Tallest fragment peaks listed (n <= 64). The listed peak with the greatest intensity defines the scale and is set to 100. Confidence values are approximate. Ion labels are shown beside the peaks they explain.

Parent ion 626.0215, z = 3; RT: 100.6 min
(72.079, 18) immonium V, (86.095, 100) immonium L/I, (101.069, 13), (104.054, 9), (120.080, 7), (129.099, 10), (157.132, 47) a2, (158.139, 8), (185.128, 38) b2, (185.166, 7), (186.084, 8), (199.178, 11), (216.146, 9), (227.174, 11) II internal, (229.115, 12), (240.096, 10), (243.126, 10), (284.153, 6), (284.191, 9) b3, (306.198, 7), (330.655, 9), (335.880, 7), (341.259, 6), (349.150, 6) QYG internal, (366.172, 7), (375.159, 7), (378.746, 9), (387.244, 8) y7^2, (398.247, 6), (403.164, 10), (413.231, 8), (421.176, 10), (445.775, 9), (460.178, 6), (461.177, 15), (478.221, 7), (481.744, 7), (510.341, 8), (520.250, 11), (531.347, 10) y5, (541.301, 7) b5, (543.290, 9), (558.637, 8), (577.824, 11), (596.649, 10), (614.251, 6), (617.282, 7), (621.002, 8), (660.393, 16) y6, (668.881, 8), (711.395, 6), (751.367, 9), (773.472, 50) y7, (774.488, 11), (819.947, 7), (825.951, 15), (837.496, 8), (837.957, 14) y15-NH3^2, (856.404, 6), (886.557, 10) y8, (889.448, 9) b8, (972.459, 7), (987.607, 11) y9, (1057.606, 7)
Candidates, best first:
- AIVEQYGQTIIESLLAK - confident, 99%
PTMs: none
Calculated mass: 1875.0353 Da
Bonds covered: 8 of 16
Observed mass: 1875.043 Da
Residues whose order the peaks leave open: A1-I2, E4-Q5, Y6-Q8, S13-K17

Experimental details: Sampled organism(s): Morus alba. Experimental condition: material: suspension culture cells; extract: total protein, phenol extraction, tryptic digest; treatment: control (unelicited); time: 72 h. The protein sample was treated with trypsin for digestion. Acquired on 6550 iFunnel Q-TOF LC/MS with CID.